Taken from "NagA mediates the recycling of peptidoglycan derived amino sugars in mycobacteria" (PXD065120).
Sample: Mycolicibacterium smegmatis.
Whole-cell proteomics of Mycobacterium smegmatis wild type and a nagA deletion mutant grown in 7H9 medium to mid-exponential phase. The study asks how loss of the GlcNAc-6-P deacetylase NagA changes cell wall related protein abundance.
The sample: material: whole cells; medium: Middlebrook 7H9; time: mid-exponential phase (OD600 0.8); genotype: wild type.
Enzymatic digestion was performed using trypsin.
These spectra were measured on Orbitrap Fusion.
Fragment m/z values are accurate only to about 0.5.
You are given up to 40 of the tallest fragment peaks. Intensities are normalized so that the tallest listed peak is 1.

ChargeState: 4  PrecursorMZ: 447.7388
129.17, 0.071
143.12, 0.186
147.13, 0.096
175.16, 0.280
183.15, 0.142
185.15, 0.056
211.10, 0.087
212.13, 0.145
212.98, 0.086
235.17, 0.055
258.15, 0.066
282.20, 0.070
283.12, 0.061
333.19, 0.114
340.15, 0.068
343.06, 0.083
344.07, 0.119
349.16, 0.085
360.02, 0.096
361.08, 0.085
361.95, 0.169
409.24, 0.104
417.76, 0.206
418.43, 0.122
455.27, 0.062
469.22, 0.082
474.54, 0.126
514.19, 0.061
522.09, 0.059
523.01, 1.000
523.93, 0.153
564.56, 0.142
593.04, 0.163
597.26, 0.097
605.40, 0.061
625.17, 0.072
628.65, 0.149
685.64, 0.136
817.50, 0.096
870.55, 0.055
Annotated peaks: 175.16 y1, 409.24 y3, 417.76 y7^2, 474.54 y8^2, 523.01 y9^2, 349.16 y9^3, 625.17 y11^2, 143.12 b2, 258.15 b3, 469.22 b5, 235.17 b5^2, 597.26 b7, 817.50 y7-NH3
What it could be:
- AADPNAGM[Oxidation]PLAVVRPHR (0.99)
Calculated mass: 1786.9261 Da
Error: +0.0 ppm
Matched intensity: 48%
From protein: Glycolate oxidase FAD-linked subunit (MSMEI_4909, I7FRG0)